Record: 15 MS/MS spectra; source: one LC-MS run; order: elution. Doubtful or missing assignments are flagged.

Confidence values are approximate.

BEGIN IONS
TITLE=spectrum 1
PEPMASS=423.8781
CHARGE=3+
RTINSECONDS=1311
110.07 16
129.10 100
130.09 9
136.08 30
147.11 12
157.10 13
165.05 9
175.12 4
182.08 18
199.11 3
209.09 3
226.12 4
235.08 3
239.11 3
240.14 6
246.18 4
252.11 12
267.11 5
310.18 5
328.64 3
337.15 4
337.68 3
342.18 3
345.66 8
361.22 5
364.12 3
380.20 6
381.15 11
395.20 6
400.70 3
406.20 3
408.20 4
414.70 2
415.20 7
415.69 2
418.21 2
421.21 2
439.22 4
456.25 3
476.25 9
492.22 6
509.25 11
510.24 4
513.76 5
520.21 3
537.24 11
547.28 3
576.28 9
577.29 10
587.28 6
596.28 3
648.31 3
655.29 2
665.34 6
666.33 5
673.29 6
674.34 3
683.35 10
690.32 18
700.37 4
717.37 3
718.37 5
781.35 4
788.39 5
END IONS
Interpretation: DKTHGGPTDSVR - 90%
Explained intensity: 13% | Protein's organism: Danio rerio | Measured neutral mass: 1268.612 Da | Termini: one end was not made by the enzyme
Fragment annotation: 110.07 imm(H), 175.12 y1, 226.12 b2-H2O, 337.68 y6(2+), 361.22 y3, 476.25 y4, 577.29 y5, 596.28 b6, 674.34 y6, 788.39 y8

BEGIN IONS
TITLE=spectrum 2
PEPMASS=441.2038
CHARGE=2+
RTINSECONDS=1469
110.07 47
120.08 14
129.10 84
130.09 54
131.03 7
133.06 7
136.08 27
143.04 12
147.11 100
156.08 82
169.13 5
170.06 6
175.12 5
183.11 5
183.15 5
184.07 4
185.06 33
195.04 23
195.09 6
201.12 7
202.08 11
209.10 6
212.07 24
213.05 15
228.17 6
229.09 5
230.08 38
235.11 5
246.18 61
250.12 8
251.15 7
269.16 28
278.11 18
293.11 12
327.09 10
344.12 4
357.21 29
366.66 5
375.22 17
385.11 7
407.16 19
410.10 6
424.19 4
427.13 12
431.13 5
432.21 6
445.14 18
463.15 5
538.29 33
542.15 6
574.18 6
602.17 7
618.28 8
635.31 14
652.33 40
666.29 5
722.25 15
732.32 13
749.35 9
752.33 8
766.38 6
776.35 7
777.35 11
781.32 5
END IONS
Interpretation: DNNYEVK - 99%
Explained intensity: 56% | Protein's organism: Danio rerio | Measured neutral mass: 880.393 Da | Termini: one end was not made by the enzyme
Fragment annotation: 129.10 y1-H2O, 130.09 y1-NH3, 136.08 imm(Y), 147.11 y1, 202.08 a2, 212.07 b2-H2O, 213.05 b2-NH3, 228.17 y2-H2O, 229.09 internal-NN, 230.08 b2, 246.18 y2, 250.12 internal-NY-CO, 278.11 internal-NY, 293.11 internal-YE, 327.09 b3-NH3, 344.12 b3, 357.21 y3-H2O, 375.22 y3, 407.16 internal-NYE, 538.29 y4, 652.33 y5, 749.35 y6-NH3, 766.38 y6

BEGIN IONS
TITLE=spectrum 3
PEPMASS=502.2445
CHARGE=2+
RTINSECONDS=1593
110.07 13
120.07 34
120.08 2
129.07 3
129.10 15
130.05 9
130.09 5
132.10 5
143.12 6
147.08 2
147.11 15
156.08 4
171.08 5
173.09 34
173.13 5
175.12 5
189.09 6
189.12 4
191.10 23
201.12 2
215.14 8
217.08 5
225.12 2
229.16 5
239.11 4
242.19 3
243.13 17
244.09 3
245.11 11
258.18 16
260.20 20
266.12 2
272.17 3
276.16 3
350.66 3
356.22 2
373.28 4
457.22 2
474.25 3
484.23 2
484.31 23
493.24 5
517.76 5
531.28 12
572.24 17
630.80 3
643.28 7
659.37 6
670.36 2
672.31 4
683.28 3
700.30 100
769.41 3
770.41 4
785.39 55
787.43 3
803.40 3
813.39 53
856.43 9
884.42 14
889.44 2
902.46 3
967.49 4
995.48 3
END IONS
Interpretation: DRGQDAGIAT - 99%
Explained intensity: 56% | Measured neutral mass: 1002.474 Da | Termini: one end was not made by the enzyme
Fragment annotation: 120.07 y1, 129.07 internal-AG, 173.09 y2-H2O, 191.10 y2, 244.09 internal-QD, 350.66 b7(2+), 457.22 b4, 493.24 precursor-H2O(2+), 572.24 b5, 643.28 b6, 672.31 a7, 683.28 b7-NH3, 700.30 b7, 785.39 a8, 813.39 b8, 856.43 a9, 884.42 b9

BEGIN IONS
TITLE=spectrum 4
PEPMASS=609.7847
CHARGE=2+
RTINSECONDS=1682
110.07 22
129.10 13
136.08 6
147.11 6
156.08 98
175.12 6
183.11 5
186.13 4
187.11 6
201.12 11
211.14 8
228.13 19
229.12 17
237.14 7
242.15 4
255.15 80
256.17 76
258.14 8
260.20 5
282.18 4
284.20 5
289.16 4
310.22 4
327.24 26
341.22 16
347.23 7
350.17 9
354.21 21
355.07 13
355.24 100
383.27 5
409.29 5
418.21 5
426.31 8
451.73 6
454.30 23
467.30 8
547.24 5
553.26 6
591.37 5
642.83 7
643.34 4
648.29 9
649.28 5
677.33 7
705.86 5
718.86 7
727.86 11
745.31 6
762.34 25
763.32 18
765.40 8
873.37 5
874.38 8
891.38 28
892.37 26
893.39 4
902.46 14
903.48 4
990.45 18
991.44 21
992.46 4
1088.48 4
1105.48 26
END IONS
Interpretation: IN(+0.98)VENTEENR - 98%
Explained intensity: 18% | Protein's organism: Danio rerio | Measured neutral mass: 1217.555 Da
Fragment annotation: 175.12 y1, 201.12 a2, 229.12 b2, 289.16 y2, 418.21 y3, 547.24 y4, 553.26 b5-H2O, 648.29 y5, 745.31 y6-NH3, 762.34 y6, 873.37 y7-H2O, 891.38 y7, 990.45 y8, 1105.48 y9

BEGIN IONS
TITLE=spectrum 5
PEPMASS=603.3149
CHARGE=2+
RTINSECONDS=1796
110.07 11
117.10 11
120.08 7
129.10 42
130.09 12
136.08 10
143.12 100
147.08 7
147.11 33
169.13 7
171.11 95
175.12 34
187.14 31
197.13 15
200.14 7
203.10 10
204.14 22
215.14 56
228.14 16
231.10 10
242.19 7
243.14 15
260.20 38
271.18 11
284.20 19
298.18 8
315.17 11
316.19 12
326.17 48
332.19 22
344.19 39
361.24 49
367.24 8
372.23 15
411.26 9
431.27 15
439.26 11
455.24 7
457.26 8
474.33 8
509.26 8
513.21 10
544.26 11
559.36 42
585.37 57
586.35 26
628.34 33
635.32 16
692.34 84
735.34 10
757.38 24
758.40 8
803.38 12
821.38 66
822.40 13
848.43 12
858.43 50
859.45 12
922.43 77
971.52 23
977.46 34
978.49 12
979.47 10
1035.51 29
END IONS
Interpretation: AVLTEGGM(+15.99)VQGK - 99%
Explained intensity: 56% | Measured neutral mass: 1204.615 Da | Termini: one end was not made by the enzyme
Fragment annotation: 129.10 y1-H2O, 130.09 y1-NH3, 143.12 a2, 147.11 y1, 171.11 b2, 204.14 y2, 284.20 b3, 315.17 y3-NH3, 326.17 internal-LTE-H2O, 332.19 y3, 344.19 internal-LTE, 367.24 b4-H2O, 431.27 y4, 509.26 y10-H2O(2+), 628.34 y7-CH4SO, 635.32 y6, 692.34 y7, 757.38 y8-CH4SO, 803.38 y8-H2O, 821.38 y8, 858.43 y9-CH4SO, 922.43 y9, 971.52 y10-CH4SO, 1035.51 y10

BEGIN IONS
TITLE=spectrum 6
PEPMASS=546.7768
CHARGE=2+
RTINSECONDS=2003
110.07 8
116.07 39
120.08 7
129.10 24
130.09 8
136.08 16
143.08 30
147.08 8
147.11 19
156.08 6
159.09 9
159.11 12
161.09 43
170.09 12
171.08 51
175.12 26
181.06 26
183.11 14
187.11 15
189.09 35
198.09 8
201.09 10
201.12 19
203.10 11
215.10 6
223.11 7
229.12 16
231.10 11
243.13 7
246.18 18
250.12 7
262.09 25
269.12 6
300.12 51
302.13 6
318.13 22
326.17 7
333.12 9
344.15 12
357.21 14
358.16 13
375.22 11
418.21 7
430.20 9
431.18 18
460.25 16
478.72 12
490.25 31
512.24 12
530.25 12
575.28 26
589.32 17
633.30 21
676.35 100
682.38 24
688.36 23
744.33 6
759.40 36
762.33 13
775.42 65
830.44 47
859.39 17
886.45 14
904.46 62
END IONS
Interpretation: STEVSVDEVK - 99%
Explained intensity: 55% | Protein's organism: Danio rerio | Measured neutral mass: 1091.539 Da | Termini: one end was not made by the enzyme
Fragment annotation: 129.10 y1-H2O, 130.09 y1-NH3, 147.11 y1, 159.11 internal-VS-CO, 161.09 a2, 171.08 b2-H2O, 187.11 internal-VS, 189.09 b2, 201.12 internal-EV-CO, 203.10 internal-TE-CO, 215.10 internal-VD, 229.12 internal-EV, 231.10 internal-TE, 246.18 y2, 300.12 b3-H2O, 302.13 internal-SVD, 318.13 b3, 344.15 internal-VDE, 357.21 y3-H2O, 375.22 y3, 431.18 internal-SVDE, 490.25 y4, 589.32 y5, 676.35 y6, 775.42 y7, 886.45 y8-H2O, 904.46 y8

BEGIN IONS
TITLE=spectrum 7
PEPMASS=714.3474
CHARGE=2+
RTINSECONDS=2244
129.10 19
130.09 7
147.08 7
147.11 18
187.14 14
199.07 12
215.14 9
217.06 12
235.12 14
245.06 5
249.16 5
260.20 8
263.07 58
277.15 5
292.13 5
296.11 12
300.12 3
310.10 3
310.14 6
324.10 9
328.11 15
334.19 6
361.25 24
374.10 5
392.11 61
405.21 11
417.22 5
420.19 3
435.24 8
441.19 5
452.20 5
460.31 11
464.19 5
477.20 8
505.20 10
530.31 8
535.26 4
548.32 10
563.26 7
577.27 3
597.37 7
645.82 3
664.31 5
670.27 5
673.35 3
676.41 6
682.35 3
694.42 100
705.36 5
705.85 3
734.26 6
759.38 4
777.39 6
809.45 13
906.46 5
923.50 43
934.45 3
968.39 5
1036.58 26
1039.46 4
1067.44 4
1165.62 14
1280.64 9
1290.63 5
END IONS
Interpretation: M(+15.99)DEINDPHVTIK - 99%
Explained intensity: 77% | Protein's organism: Danio rerio | Measured neutral mass: 1426.680 Da | Termini: one end was not made by the enzyme
Fragment annotation: 129.10 y1-H2O, 130.09 y1-NH3, 147.11 y1, 187.14 internal-TI-CO, 199.07 b2-CH4SO, 215.14 internal-TI, 235.12 internal-PH, 260.20 y2, 263.07 b2, 328.11 b3-CH4SO, 334.19 internal-PHV, 361.25 y3, 374.10 b3-H2O, 392.11 b3, 435.24 internal-PHVT, 460.31 y4, 464.19 internal-NDPH, 505.20 b4, 548.32 internal-PHVTI, 597.37 y5, 670.27 b6-CH4SO, 676.41 y6-H2O, 682.35 precursor-CH4SO(2+), 694.42 y6, 734.26 b6, 809.45 y7, 906.46 y8-NH3, 923.50 y8, 968.39 b8, 1036.58 y9, 1039.46 a9, 1067.44 b9, 1165.62 y10, 1280.64 y11

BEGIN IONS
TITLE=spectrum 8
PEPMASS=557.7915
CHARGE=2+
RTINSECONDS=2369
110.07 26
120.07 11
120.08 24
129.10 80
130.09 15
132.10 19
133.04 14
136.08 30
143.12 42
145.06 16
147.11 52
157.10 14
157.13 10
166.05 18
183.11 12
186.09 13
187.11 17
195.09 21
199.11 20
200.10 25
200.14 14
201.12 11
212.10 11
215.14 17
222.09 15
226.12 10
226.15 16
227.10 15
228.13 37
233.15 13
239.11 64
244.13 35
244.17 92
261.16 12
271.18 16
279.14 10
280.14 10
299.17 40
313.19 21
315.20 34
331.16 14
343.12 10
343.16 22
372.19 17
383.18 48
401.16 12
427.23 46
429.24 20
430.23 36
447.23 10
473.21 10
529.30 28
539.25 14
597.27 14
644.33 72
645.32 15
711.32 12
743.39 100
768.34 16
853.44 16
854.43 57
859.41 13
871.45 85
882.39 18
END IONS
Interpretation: SGVQVDVDAPK - 99%
Explained intensity: 52% | Measured neutral mass: 1113.568 Da | Termini: one end was not made by the enzyme
Fragment annotation: 129.10 y1-H2O, 130.09 y1-NH3, 145.06 b2, 147.11 y1, 157.10 internal-GV, 200.14 internal-VQ-CO, 226.12 b3-H2O, 226.15 y2-H2O, 228.13 internal-VQ, 244.13 b3, 244.17 y2, 315.20 y3, 372.19 b4, 427.23 y8-H2O(2+), 430.23 y4, 529.30 y5, 644.33 y6, 743.39 y7, 853.44 y8-H2O, 854.43 y8-NH3, 871.45 y8

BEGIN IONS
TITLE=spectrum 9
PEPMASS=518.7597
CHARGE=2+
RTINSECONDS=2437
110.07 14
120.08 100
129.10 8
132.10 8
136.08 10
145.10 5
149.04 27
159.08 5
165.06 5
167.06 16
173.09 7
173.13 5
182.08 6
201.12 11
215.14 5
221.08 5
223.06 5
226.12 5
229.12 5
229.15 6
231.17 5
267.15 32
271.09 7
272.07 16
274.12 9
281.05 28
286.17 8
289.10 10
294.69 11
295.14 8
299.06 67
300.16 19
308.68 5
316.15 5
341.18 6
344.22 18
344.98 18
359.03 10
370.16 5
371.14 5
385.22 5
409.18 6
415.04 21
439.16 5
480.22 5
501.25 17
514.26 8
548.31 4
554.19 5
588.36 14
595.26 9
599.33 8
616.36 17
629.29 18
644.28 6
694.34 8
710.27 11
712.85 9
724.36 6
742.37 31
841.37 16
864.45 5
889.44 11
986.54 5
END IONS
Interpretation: FFIDEHTK - 85%
Explained intensity: 30% | Protein's organism: Danio rerio | Measured neutral mass: 1035.505 Da | Termini: one end was not made by the enzyme
Fragment annotation: 110.07 imm(H), 120.08 imm(F), 129.10 y1-H2O, 267.15 a2, 295.14 b2, 385.22 y3, 514.26 y4, 629.29 y5, 724.36 y6-H2O, 742.37 y6, 889.44 y7

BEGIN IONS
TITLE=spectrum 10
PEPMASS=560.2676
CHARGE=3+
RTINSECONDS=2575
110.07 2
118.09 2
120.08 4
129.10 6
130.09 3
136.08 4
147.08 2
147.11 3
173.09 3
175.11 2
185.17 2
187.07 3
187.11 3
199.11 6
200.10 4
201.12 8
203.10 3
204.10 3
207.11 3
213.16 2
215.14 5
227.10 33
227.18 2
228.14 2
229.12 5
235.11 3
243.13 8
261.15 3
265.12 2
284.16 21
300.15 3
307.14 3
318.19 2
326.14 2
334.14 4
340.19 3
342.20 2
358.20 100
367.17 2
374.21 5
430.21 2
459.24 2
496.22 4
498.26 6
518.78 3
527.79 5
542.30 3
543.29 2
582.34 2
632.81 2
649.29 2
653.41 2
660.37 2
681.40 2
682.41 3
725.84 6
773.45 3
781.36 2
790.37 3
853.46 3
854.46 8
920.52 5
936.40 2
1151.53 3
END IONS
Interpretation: VEGELSKEEQ(+0.98)ELC(+57.02)K - 85%
Explained intensity: 13% | Protein's organism: Danio rerio | Measured neutral mass: 1677.781 Da
Fragment annotation: 129.10 y1-H2O, 130.09 y1-NH3, 147.11 y1, 201.12 a2, 229.12 b2, 307.14 y2, 632.81 y10(2+), 725.84 y12(2+), 781.36 y13-H2O(2+), 790.37 y13(2+), 936.40 y7, 1151.53 y9

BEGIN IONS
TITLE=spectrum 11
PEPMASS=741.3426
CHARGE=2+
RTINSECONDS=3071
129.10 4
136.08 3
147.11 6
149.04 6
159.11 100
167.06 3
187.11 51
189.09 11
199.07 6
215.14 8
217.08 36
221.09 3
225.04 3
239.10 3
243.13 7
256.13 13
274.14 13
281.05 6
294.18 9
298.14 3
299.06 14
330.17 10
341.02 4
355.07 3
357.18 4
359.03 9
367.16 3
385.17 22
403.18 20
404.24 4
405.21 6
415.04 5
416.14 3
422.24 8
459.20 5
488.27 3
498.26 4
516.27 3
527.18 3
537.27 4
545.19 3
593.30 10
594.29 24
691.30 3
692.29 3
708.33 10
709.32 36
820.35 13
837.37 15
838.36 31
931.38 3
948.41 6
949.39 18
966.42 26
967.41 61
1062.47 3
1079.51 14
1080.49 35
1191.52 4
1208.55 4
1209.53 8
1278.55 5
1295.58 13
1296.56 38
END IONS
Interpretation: SVSEIEENGN(+0.98)QFK - 95%
Explained intensity: 62% | Protein's organism: Danio rerio | Measured neutral mass: 1480.671 Da
Fragment annotation: 129.10 y1-H2O, 147.11 y1, 159.11 a2, 187.11 b2, 189.09 internal-SE-CO, 199.07 internal-SE-H2O, 215.14 internal-EI-CO, 217.08 internal-SE, 243.13 internal-EI, 256.13 b3-H2O, 274.14 b3, 294.18 y2, 330.17 internal-SEI, 385.17 b4-H2O, 403.18 b4, 405.21 y3-NH3, 416.14 internal-ENGN(+0.98), 422.24 y3, 488.27 a5, 498.26 b5-H2O, 516.27 b5, 537.27 y4, 594.29 y5, 691.30 y6-NH3, 708.33 y6, 820.35 y7-NH3, 837.37 y7, 948.41 y8-H2O, 949.39 y8-NH3, 966.42 y8, 1062.47 y9-NH3, 1079.51 y9, 1191.52 y10-NH3, 1208.55 y10, 1278.55 y11-NH3, 1295.58 y11

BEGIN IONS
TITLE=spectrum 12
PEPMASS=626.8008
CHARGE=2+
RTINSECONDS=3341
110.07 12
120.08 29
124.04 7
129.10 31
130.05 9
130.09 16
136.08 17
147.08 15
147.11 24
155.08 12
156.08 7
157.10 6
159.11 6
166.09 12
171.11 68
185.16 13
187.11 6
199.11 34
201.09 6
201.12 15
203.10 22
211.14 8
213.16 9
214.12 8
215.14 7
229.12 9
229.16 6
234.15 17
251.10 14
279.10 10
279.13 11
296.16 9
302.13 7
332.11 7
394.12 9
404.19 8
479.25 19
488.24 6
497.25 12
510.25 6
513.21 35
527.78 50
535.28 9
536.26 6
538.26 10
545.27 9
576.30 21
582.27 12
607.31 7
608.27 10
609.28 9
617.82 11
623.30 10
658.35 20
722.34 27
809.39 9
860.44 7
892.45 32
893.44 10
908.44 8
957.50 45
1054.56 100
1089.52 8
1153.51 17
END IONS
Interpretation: VGGM(+15.99)GIDMEISK - 98%
Explained intensity: 19% | Protein's organism: Danio rerio | Measured neutral mass: 1251.587 Da | Termini: one end was not made by the enzyme
Fragment annotation: 129.10 a2, 130.09 y1-NH3, 147.11 y1, 157.10 b2, 214.12 b3, 234.15 y2, 607.31 y5, 722.34 y6, 892.45 y8, 1089.52 y11-CH4SO, 1153.51 y11

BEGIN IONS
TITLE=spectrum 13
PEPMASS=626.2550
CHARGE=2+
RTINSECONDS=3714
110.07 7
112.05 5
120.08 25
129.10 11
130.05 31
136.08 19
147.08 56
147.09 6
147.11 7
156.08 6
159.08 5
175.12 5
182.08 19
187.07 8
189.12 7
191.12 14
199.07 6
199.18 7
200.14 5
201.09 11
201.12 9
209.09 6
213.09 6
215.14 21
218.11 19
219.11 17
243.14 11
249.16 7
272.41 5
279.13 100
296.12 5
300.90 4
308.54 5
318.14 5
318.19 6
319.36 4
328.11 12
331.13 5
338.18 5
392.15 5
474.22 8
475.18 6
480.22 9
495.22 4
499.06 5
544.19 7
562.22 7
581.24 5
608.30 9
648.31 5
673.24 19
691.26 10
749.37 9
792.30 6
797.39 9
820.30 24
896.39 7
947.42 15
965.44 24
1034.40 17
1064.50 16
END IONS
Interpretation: FPDDSEEVDAQ - 99%
Explained intensity: 30% | Protein's organism: Danio rerio | Measured neutral mass: 1250.495 Da | Termini: one end was not made by the enzyme
Fragment annotation: 120.08 imm(F), 130.05 y1-NH3, 147.08 y1, 201.09 y2-NH3, 218.11 y2, 328.11 internal-PDD, 475.18 b4, 544.19 internal-PDDSE, 562.22 b5, 691.26 b6, 820.30 b7, 1034.40 b9

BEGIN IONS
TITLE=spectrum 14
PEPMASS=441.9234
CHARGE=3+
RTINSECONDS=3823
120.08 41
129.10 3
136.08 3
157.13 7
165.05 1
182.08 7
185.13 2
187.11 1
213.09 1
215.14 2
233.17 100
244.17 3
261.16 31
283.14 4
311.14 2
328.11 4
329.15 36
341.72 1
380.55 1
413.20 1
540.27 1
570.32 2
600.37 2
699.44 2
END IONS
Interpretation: ALPDDLVEVKPK - 80%
Measured neutral mass: 1322.748 Da
Fragment annotation: 129.10 y1-H2O, 157.13 a2, 185.13 b2, 244.17 y2, 380.55 y10(3+), 570.32 y10(2+), 600.37 y5, 699.44 y6

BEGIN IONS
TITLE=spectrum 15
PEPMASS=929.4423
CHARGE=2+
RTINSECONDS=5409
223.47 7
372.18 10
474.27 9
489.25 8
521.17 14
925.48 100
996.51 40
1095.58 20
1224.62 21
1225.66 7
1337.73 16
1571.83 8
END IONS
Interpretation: MMEEIEVAPPQEGEIR - 90%
Explained intensity: 79% | Protein's organism: Danio rerio | Measured neutral mass: 1856.870 Da | Termini: one end was not made by the enzyme
Fragment annotation: 474.27 y4, 521.17 b4, 925.48 y8, 996.51 y9, 1095.58 y10, 1224.62 y11

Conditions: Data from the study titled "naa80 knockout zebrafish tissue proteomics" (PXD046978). The sample analysed here came from Danio rerio. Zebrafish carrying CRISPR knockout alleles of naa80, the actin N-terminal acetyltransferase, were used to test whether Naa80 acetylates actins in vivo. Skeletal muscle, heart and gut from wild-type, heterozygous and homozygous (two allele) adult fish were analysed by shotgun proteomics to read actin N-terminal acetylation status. Conditions of this sample: material: gut; genotype: wild type. Enzyme used for proteolysis: trypsin. Mass spectrometer Orbitrap Exploris 480, fragmentation HCD.